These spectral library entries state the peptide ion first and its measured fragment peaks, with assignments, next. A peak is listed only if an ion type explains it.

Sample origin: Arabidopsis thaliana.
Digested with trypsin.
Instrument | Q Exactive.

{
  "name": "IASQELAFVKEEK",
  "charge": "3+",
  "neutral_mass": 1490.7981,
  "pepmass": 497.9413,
  "peak_list": {"533.292": [18.9, "y4"], "602.318": [23.3, "y10-NH3(2+)"], "632.356": [32.7, "y5"], "654.352": [61.7, "y11(2+)"], "689.858": [45.8, "y12(2+)"], "779.434": [53.8, "y6"], "850.460": [47.7, "y7"], "963.549": [100.0, "y8"], "1092.581": [48.6, "y9"]}
}
Match confidence: firm

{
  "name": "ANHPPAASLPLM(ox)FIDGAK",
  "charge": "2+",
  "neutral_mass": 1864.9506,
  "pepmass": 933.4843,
  "peak_list": {"323.144": [39.7, "b3"], "390.198": [9.3, "y4"], "503.280": [4.1, "y5"], "537.300": [7.4, "int(PPAASL)"], "588.299": [3.3, "b6"], "608.815": [2.5, "b12(2+)"], "650.356": [7.2, "y6"], "659.330": [4.2, "b7"], "740.415": [70.1, "y15-CH4SO(2+)"], "746.357": [2.1, "b8"], "763.408": [2.7, "y15-H2O(2+)"], "772.419": [90.9, "y15(2+)"], "797.388": [6.8, "y7"], "831.947": [6.7, "y16-H2O(2+)"], "841.440": [11.3, "b9-H2O"], "859.442": [10.3, "b9"], "889.449": [2.4, "y17-NH3(2+)"], "901.486": [27.4, "prec-CH4SO(2+)"], "924.963": [17.1, "prec-NH3(2+)"], "943.525": [28.1, "y9-CH4SO"], "1007.528": [31.5, "y9"], "1069.568": [3.8, "b11"], "1102.588": [7.0, "y10-H2O"], "1207.625": [5.8, "y11"], "1214.674": [5.3, "y12-CH4SO"], "1278.661": [9.5, "y12"], "1382.769": [55.8, "y14-CH4SO"], "1446.770": [46.3, "y14"], "1479.829": [89.3, "y15-CH4SO"], "1543.821": [100.0, "y15"]}
}
Match confidence: firm

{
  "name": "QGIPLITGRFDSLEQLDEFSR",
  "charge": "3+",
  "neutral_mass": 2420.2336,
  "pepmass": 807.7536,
  "peak_list": {"538.263": [2.9, "y4"], "653.293": [1.7, "y5"], "766.379": [1.7, "y6"], "849.908": [2.7, "y14(2+)"], "894.434": [2.2, "y7"], "900.437": [8.7, "y15(2+)"], "948.467": [1.1, "y16-NH3(2+)"], "956.977": [11.3, "y16(2+)"], "1013.518": [5.8, "y17(2+)"], "1023.477": [1.8, "y8"], "1053.035": [5.0, "y18-H2O(2+)"], "1062.045": [100.0, "y18(2+)"], "1118.590": [2.9, "y19(2+)"], "1147.093": [3.5, "y20(2+)"], "1223.596": [5.2, "y10"], "1485.703": [1.1, "y12"], "1782.837": [1.9, "y15-NH3"]}
}
Match confidence: firm